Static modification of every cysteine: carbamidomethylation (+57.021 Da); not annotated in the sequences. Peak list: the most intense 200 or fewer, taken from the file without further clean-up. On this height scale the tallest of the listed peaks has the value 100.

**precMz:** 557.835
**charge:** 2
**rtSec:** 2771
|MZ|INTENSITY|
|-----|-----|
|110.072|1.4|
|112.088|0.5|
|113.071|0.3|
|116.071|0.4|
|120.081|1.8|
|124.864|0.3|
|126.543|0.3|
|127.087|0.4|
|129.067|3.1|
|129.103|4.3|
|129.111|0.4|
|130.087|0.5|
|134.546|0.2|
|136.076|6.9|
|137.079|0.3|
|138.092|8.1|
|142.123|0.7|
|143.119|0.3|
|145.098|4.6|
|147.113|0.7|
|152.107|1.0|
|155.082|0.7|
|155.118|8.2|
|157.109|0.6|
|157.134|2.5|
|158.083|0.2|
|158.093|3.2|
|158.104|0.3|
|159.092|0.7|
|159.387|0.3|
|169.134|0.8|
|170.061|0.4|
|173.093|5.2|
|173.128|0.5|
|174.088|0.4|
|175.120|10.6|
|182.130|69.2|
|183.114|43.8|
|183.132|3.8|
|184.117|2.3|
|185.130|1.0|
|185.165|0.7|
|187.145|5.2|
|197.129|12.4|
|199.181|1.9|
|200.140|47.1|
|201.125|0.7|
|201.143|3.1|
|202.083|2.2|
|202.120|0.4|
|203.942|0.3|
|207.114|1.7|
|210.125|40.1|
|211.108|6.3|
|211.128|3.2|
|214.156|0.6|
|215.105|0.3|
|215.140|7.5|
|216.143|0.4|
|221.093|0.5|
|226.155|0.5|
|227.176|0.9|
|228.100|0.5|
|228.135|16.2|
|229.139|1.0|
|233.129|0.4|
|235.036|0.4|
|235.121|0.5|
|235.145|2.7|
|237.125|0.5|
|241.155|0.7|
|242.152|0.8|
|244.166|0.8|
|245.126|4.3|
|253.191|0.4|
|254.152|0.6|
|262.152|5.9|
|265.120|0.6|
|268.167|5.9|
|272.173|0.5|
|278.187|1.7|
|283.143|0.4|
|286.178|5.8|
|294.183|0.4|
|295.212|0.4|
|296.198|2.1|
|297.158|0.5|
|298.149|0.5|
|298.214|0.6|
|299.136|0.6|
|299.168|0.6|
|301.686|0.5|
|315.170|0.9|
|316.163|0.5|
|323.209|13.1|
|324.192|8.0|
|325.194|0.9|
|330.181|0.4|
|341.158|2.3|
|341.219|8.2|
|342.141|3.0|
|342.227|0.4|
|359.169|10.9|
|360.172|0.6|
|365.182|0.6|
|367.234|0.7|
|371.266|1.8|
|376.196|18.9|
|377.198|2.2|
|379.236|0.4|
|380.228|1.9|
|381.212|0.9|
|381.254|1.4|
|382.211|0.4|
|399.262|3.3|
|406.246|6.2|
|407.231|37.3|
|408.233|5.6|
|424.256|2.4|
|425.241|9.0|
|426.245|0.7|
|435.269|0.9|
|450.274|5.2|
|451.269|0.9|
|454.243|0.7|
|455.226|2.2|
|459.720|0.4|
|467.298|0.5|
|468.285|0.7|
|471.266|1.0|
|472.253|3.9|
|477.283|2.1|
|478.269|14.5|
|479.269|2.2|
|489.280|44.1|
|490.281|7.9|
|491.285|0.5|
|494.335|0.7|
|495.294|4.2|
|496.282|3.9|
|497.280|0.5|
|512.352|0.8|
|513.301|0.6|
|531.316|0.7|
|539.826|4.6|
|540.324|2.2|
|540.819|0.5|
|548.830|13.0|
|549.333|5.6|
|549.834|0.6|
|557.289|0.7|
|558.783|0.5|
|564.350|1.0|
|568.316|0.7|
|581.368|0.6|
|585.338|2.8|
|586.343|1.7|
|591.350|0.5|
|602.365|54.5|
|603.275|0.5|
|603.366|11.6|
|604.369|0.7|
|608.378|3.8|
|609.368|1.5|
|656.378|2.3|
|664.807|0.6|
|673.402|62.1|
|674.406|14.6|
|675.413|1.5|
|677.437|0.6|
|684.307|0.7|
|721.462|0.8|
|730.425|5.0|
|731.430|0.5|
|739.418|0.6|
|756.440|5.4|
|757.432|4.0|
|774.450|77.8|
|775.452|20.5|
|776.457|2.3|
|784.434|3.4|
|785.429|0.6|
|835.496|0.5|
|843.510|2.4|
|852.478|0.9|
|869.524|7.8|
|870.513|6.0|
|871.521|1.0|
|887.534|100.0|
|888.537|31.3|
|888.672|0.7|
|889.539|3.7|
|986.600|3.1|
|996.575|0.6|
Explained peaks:
175.120  y1 +R
262.152  y2 +S
376.196  y3 +N
489.280  y4 +L
602.365  y5 +L
301.686  y5 2+
673.402  y6 +A
774.450  y7 +T
887.534  y8 +L
986.600  y9 +V
228.135  b2 +QV
341.219  b3 +L
513.301  b5 +TA
157.109  y1-H2O
158.093  y1-NH3
245.126  y2-NH3
359.169  y3-NH3
471.266  y4-H2O
472.253  y4-NH3
585.338  y5-NH3
656.378  y6-NH3
756.440  y7-H2O
869.524  y8-H2O
870.513  y8-NH3
435.269  y8-H2O 2+
210.125  b2-H2O
211.108  b2-NH3
323.209  b3-H2O
324.192  b3-NH3
424.256  b4-H2O
425.241  b4-NH3
495.294  b5-H2O
496.282  b5-NH3
608.378  b6-H2O
609.368  b6-NH3
721.462  b7-H2O
200.140  a2
548.830  precursor-H2O 2+
145.098  int TA-CO
155.082  int TA-H2O
157.134  int AL-CO
173.093  int TA
174.088  int NS-CO
185.130  int AL
187.145  int LT-CO
197.129  int LT-H2O
199.181  int LL-CO
202.083  int NS
215.140  int LT
227.176  int LL
268.167  int LTA-H2O
286.178  int LTA
297.158  int LNS-H2O
298.214  int ALL
315.170  int LNS
399.262  int LTAL
112.088  Imm-R-NH3
201.143  a2 isotope
211.128  b2-H2O isotope
216.143  int LT isotope
229.139  b2 isotope
325.194  b3-NH3 isotope
360.172  y3-NH3 isotope
377.198  y3 isotope
426.245  b4-NH3 isotope
490.281  y4 isotope
491.285  y4 2nd isotope
497.280  b5-NH3 isotope
549.333  precursor-H2O 2+ isotope
549.834  precursor-H2O 2+ 2nd isotope
586.343  y5-NH3 isotope
603.366  y5 isotope
604.369  y5 2nd isotope
674.406  y6 isotope
675.413  y6 2nd isotope
775.452  y7 isotope
776.457  y7 2nd isotope
871.521  y8-NH3 isotope
888.537  y8 isotope
889.539  y8 2nd isotope
Possible identities:
1. QVLTALLNSR 99%
Modified residues: none; Calculated monoisotopic mass: 1113.6506 Da; From protein: Histone-lysine N-methyltransferase 2A (KMT2A, Q03164); Location: 1646-1655

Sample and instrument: Sample organism: Homo sapiens. The protease here was trypsin. Peptides were fragmented with HCD.